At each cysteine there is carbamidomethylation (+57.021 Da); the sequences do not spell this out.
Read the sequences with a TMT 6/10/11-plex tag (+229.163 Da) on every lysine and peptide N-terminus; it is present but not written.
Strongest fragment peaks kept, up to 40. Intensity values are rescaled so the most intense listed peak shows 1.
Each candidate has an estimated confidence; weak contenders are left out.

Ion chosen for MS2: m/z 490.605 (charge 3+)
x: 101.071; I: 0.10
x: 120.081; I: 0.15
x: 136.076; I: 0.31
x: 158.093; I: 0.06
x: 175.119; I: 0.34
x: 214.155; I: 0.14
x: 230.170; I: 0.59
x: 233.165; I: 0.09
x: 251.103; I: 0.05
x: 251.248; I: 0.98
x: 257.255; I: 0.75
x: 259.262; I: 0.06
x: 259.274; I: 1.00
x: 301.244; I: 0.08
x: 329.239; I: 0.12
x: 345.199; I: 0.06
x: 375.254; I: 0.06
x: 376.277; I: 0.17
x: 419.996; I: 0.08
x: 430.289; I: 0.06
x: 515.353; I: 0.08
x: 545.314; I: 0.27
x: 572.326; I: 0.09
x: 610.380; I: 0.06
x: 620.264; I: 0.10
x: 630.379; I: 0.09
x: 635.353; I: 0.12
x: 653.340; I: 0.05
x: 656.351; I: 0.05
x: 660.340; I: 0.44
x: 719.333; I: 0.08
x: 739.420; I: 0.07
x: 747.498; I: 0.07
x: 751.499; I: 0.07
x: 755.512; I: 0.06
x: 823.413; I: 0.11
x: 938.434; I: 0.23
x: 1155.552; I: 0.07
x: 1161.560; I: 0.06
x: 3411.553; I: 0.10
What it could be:
1. VTDDYDKR - 99%
Modifications: only the fixed ones
Calculated monoisotopic mass: 1468.7928 Da
Bond coverage: 7 of 7
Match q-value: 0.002
Precursor neutral mass: 1468.793 Da
Fragment annotation: 136.076 [Y immonium]; 158.093 [y1-NH3]; 175.119 [y1]; 230.170 [tag ion]; 301.244 [a1]; 329.239 [b1]; 430.289 [b2]; 515.353 [y2-NH3]; 545.314 [b3]; 630.379 [y3-NH3]; 660.340 [b4]; 823.413 [b5]; 938.434 [b6]

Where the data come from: The origin of the sample is Mytilus galloprovincialis. Sample details: run type: fraction series; material: gills; mixed conditions: control, solvent control (acetone) and TDCPP 10 µg/L at 7 and 28 days; extract: high pH reversed-phase peptide fraction; fraction: fraction 2. Protease used: trypsin. Measurements were performed with LTQ Orbitrap Elite as the instrument.